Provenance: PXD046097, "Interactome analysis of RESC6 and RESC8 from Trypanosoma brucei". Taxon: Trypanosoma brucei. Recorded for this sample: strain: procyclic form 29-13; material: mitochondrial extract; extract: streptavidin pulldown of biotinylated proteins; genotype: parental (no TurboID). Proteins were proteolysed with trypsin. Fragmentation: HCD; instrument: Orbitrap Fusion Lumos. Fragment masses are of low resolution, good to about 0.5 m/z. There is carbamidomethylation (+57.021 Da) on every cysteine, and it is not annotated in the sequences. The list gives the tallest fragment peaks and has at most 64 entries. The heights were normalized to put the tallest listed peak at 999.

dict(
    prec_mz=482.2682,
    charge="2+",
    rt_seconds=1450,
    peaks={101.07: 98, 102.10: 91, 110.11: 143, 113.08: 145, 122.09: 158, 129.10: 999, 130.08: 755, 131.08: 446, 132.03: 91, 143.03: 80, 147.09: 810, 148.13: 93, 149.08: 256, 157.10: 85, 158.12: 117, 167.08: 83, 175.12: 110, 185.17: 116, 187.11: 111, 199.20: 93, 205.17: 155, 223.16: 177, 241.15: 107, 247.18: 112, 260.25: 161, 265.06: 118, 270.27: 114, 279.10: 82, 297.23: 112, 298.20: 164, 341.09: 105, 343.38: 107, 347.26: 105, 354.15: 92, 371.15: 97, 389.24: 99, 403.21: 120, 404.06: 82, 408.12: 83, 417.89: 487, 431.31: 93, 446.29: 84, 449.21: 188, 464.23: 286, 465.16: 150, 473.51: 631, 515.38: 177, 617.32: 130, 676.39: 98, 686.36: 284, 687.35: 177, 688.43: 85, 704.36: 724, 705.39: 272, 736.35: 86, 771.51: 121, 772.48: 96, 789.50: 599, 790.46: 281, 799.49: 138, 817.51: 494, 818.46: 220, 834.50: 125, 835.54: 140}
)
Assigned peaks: 129.10 -> y1-H2O, 147.09 -> y1, 260.25 -> y2, 265.06 -> a2, 347.26 -> y3, 417.89 -> y7(2+), 431.31 -> b3-H2O, 449.21 -> b3, 473.51 -> p-H2O(2+), 515.38 -> y5, 617.32 -> b5, 686.36 -> b6-H2O, 704.36 -> b6, 705.39 -> b6 13C, 799.49 -> b7-H2O, 817.51 -> b7, 818.46 -> b7 13C, 834.50 -> y7
ID: EYRPASLK - confident, 99%
Mods: none | Molecular formula: C43H70N12O13 | Theoretical neutral mass: 962.5185 Da | Share of listed intensity explained: 47% | Cleavages seen: 5 of 7 | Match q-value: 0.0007 | Neutral mass: 962.522 Da